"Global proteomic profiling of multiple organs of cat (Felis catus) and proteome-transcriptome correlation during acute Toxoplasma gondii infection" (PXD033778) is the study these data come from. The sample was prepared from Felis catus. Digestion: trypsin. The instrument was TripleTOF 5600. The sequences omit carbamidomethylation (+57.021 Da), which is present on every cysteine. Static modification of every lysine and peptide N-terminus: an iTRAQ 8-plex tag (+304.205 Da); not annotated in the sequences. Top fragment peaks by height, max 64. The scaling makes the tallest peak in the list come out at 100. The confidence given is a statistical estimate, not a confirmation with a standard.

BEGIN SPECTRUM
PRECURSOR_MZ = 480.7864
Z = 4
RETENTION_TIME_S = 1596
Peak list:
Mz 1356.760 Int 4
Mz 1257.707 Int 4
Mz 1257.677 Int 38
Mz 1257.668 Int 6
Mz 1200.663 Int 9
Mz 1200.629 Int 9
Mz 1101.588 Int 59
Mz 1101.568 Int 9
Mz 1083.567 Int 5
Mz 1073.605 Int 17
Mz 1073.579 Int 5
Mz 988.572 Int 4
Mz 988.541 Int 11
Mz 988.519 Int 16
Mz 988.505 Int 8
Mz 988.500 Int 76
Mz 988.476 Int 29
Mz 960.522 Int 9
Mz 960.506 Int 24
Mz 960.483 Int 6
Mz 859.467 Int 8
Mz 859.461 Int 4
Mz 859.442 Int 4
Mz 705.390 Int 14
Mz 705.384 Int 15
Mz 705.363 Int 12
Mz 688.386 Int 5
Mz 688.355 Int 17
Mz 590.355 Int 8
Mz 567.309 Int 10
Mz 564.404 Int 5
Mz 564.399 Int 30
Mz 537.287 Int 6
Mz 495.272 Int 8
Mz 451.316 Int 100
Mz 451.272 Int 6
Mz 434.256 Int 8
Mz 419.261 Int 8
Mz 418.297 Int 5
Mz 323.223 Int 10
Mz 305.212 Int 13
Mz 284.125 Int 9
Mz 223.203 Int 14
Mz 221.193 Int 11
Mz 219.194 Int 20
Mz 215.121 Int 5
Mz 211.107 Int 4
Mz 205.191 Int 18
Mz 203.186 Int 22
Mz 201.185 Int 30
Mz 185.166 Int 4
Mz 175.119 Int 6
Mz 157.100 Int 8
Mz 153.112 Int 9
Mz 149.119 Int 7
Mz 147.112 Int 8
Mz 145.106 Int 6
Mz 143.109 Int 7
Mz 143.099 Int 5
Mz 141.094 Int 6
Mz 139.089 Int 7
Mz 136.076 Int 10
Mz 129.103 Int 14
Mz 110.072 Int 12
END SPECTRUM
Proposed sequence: ERDPGELVGVLK - 99%
PTMs: only the fixed ones
Precursor error: -7.1 ppm
Bond coverage: 10 of 11
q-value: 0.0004
Protein's organism: Felis catus
Stretches of unproven order: P4-G5
Matched peaks: 451.316 y1, 564.404 y2, 434.256 b1, 590.355 b2, 705.384 b3, 859.461 b5, 988.500 b6, 1101.588 b7, 1200.663 b8, 1257.677 b9, 1356.760 b10, 688.355 b3-NH3, 1083.567 b7-H2O, 960.506 a6, 284.125 int PGE, 305.212 intact tag